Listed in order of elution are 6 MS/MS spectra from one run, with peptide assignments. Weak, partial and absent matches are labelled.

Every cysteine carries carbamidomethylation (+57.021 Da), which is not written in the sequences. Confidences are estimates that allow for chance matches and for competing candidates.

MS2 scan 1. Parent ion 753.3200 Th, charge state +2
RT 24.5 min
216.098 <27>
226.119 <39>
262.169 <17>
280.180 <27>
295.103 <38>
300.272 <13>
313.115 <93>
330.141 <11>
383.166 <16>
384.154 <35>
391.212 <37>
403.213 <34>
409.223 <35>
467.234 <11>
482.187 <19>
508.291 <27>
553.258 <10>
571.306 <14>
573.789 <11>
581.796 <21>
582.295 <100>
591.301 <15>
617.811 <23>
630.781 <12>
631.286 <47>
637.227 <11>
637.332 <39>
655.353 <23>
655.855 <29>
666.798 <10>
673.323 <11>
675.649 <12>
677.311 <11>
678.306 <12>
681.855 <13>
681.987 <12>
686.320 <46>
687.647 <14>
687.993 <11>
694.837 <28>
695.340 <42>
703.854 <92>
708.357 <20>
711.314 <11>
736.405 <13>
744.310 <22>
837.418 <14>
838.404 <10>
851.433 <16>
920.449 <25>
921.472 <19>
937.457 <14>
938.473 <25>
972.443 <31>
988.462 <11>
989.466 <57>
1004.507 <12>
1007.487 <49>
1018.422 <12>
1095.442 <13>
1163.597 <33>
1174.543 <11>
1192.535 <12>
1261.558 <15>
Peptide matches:
- QSNASS[+79.9663]DVEVEEK[+4.0251] (80%)
- QSNAS[+79.9663]SDVEVEEK[+4.0251] (15%)
Same sequence; the site is what is uncertain.
Peak labels (top candidate): 216.098 is b2+, 262.169 is y2-H2O+, 280.180 is y2+, 313.115 is b3-NH3+, 330.141 is b3+, 383.166 is b4-H2O+, 384.154 is b4-NH3+, 391.212 is y3-H2O+, 409.223 is y3+, 508.291 is y4+, 637.332 is y5+, 736.405 is y6+, 744.310 is precursor-H2O++, 851.433 is y7+, 920.449 is y8-H3PO4+, 1007.487 is y9-H3PO4+, 1018.422 is y8+

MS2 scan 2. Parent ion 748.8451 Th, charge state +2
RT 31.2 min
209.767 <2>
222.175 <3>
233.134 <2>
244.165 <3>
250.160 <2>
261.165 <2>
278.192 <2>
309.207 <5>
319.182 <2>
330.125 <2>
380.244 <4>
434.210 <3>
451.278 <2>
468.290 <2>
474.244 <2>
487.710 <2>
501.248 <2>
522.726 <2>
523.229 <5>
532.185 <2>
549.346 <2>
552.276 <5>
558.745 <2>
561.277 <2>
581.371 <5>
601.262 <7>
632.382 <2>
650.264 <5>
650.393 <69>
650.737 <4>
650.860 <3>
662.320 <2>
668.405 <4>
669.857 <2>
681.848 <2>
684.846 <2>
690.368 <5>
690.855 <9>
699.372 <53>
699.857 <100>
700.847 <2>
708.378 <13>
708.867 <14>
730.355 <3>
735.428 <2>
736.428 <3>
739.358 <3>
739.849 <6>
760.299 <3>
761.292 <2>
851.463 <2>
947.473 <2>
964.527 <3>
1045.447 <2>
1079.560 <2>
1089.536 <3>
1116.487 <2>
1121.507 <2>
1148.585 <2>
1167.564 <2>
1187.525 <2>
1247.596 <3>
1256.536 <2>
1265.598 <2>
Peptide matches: none found

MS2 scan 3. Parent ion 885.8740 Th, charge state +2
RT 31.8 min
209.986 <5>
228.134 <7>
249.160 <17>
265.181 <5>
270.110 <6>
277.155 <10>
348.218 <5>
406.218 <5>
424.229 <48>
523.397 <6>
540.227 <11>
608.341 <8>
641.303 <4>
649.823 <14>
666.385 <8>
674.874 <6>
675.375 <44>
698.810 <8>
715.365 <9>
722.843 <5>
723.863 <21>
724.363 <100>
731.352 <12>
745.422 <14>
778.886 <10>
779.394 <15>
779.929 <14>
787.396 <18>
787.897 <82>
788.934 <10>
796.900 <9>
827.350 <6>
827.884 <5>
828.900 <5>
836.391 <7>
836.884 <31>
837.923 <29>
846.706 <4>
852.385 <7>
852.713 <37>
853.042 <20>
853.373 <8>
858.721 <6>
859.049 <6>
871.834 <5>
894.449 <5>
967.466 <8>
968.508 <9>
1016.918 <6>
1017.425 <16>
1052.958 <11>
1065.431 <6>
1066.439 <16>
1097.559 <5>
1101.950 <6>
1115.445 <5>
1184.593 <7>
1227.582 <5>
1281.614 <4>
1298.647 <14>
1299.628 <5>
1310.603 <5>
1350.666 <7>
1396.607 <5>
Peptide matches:
- LYNSEES[+79.9663]R[+6.0201]PYT[+79.9663]NK[+4.0251] (25%)
- LYNS[+79.9663]EESR[+6.0201]PYT[+79.9663]NK[+4.0251] (10%)
Same sequence; the site is what is uncertain.
Peak labels (top candidate): 249.160 is a2+, 265.181 is y2+, 277.155 is b2+, 348.218 is y3-H3PO4+, 608.341 is y5-H3PO4+, 698.810 is y11-H3PO4++, 836.884 is precursor-H3PO4++, 967.466 is b8-H3PO4+, 1017.425 is y7-H2O+, 1065.431 is b8+, 1227.582 is b10-H3PO4+, 1396.607 is y11-H3PO4+

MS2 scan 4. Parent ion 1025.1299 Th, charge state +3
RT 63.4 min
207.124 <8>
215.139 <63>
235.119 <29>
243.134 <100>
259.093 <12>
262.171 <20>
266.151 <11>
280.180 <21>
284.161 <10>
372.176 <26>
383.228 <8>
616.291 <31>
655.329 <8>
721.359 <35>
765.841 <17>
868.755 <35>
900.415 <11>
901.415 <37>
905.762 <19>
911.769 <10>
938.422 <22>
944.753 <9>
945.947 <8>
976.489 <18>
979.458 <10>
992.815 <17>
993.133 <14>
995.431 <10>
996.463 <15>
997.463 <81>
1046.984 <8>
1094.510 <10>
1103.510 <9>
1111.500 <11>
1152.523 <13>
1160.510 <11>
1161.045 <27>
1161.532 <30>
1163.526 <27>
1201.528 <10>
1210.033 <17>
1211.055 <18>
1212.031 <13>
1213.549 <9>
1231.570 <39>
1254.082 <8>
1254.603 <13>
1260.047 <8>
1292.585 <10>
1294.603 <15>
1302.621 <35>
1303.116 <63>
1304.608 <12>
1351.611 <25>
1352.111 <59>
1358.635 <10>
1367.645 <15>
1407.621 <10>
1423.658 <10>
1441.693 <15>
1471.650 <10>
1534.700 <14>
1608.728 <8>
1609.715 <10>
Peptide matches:
- IEEPSVVETTHQDS[+79.9663]PLPHPESTTSDEK[+4.0251] (95%)
Peak labels: 207.124 is int PH-CO, 215.139 is a2+, 235.119 is int PH, 243.134 is b2+, 259.093 is int EE, 262.171 is y2-H2O+, 266.151 is int PSV-H2O, 280.180 is y2+, 284.161 is int PSV, 372.176 is b3+, 383.228 is int PSVV, 616.291 is y11++, 655.329 is b6+, 721.359 is y13++, 900.415 is y8+, 901.415 is y24+++, 945.947 is y17-H3PO4++, 979.458 is y9-H2O+, 996.463 is y18-H3PO4++, 997.463 is y9+, 1046.984 is y19-H3PO4++, 1160.510 is y20++, 1161.045 is y21-H3PO4++, 1201.528 is y21-NH3++, 1210.033 is y21++, 1231.570 is y11+, 1302.621 is y24-H3PO4++, 1303.116 is y24-H3PO4++ 13C, 1351.611 is y24++, 1352.111 is y24++ 13C, 1407.621 is y25-NH3++, 1471.650 is y26-H2O++, 1534.700 is b14-H3PO4+

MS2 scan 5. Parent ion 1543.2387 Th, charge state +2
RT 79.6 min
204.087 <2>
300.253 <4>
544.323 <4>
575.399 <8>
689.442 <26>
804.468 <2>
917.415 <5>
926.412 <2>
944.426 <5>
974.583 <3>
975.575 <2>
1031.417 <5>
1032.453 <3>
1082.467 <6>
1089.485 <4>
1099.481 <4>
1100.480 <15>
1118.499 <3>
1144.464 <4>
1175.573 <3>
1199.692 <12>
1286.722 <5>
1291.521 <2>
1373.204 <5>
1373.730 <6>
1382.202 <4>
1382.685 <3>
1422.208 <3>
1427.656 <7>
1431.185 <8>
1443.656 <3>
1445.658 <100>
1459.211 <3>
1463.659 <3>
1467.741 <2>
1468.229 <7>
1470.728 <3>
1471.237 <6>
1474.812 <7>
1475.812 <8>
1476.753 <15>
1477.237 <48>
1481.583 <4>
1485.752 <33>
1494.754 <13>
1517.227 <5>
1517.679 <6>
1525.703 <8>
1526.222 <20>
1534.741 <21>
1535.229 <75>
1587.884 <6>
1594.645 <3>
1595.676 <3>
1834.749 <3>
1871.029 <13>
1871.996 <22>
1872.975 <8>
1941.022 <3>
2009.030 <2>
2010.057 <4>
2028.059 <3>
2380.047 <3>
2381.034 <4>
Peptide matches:
- QPPGTQQSHSS[+79.9663]PGEITSSPQGLDNPALLR[+6.0201] (50%)
- QPPGTQQSHS[+79.9663]SPGEITSSPQGLDNPALLR[+6.0201] (35%)
Same sequence; the site is what is uncertain.
Peak labels (top candidate): 575.399 is y5+, 689.442 is y6+, 804.468 is y7+, 944.426 is b9-NH3+, 974.583 is y9+, 1199.692 is y11+, 1286.722 is y12+, 1373.730 is y13+, 1474.812 is y14+, 1475.812 is y14+ 13C, 1481.583 is b14-NH3+, 1534.741 is precursor-NH3++, 1587.884 is y15+, 1594.645 is b15-NH3+, 1871.029 is y18+, 2380.047 is b23-NH3+, 2381.034 is b23-NH3+ 13C

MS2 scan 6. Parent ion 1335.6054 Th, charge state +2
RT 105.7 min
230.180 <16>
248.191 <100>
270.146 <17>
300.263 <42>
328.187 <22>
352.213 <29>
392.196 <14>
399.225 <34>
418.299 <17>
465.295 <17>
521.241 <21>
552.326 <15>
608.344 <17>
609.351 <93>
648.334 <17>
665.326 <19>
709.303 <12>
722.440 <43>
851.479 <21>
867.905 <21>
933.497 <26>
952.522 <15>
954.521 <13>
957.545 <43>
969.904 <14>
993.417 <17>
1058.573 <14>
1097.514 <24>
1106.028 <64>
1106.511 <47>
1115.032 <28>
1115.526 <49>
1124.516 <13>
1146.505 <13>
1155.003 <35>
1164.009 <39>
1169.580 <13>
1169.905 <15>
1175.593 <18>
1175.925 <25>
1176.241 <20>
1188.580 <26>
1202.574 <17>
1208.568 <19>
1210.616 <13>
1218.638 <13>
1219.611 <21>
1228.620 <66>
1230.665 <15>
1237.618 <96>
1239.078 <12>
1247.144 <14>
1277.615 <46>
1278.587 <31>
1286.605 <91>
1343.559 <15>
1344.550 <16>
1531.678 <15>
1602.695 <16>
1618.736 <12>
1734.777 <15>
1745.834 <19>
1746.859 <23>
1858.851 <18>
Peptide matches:
- LK[+4.0251]PFFEGMSQSS[+79.9663]S[+79.9663]QTEIGSLNSK[+4.0251] (35%)
- LK[+4.0251]PFFEGMSQS[+79.9663]S[+79.9663]SQTEIGSLNSK[+4.0251] (30%)
- LK[+4.0251]PFFEGMSQS[+79.9663]SS[+79.9663]QTEIGSLNSK[+4.0251] (25%)
Same sequence; the site is what is uncertain.
Peak labels (top candidate): 352.213 is y3+, 392.196 is int PFF, 465.295 is y4+, 521.241 is int PFFE, 552.326 is y5+, 609.351 is y6+, 709.303 is int PFFEGM, 722.440 is y7+, 851.479 is y8+, 952.522 is y9+, 954.521 is b8+, 1164.009 is y21-H3PO4++, 1169.580 is b10+, 1286.605 is precursor-H3PO4++, 1531.678 is y14-H3PO4+, 1618.736 is y15-H3PO4+

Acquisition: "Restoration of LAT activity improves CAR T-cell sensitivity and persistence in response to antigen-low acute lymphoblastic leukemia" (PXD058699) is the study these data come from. Material from Homo sapiens was analysed. Recorded for this sample: strain: Jurkat (CD22BBz CAR clone) co-incubated with NALM6; material: cells; time: 15 min co-incubation; extract: phosphopeptides (TiO2 and Fe-NTA enrichment); fraction: high pH fraction 5. Proteolysis was carried out with trypsin. The instrument was Q Exactive HF-X, and the fragmentation method was HCD.